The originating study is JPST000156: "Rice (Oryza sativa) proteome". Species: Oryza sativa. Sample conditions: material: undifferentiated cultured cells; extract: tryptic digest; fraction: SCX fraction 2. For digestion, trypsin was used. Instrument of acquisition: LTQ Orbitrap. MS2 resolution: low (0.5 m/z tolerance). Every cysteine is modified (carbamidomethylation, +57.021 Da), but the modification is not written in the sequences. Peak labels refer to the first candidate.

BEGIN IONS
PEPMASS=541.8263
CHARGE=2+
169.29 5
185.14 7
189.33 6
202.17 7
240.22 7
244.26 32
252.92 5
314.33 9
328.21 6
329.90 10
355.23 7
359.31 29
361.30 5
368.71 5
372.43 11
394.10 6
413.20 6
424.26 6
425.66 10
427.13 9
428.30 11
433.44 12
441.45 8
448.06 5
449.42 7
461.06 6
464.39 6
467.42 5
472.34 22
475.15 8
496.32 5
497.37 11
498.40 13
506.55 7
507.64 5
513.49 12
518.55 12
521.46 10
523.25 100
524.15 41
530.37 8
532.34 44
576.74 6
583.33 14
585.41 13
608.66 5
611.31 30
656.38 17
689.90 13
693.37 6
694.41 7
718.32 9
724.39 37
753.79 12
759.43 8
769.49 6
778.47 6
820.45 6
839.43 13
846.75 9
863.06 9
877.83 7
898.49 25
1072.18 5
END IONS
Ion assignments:
  532.34 p-H2O++
  724.39 b7
  244.26 y2
  611.31 b6
  359.31 y3
  898.49 y8
  472.34 y4
  656.38 y6
  585.41 y5
  839.43 b8
  498.40 b5
  427.13 b4
  314.33 b3
  185.14 b2
  769.49 y7
Proposed peptide: LAELALLDPK - 0.50; IAELALIDPK - 0.50
Neutral mass: 1081.638 Da